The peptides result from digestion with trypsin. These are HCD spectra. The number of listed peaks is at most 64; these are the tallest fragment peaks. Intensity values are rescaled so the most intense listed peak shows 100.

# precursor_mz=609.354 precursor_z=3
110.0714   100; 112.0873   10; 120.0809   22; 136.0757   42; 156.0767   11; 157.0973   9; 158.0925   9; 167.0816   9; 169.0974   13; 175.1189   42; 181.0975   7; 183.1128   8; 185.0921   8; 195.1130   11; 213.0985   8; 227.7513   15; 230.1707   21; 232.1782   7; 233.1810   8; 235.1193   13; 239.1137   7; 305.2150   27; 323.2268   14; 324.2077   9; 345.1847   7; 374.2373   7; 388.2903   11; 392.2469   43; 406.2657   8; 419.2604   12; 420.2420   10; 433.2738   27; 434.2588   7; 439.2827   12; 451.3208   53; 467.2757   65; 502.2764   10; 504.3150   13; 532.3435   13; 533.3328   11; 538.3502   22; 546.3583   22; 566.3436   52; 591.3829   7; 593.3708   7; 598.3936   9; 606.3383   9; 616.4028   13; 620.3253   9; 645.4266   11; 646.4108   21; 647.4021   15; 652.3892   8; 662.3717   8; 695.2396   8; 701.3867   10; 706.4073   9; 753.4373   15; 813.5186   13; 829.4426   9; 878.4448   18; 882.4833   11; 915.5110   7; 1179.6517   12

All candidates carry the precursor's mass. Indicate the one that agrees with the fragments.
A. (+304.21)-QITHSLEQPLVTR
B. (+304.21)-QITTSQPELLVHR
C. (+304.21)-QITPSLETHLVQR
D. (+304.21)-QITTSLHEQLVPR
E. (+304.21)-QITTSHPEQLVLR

Choice C ((+304.21)-QITPSLETHLVQR).

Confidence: 99%
Marked peaks: 110.0714 Imm-H; 175.1189 y1; 433.2738 b1; 305.2150 cleaved tag; 546.3583 b2; 647.4021 b3; 753.4373 y6; 1179.6517 y10; 882.4833 y7; 112.0873 Imm-R-NH3; 158.0925 y1-NH3; 652.3892 y5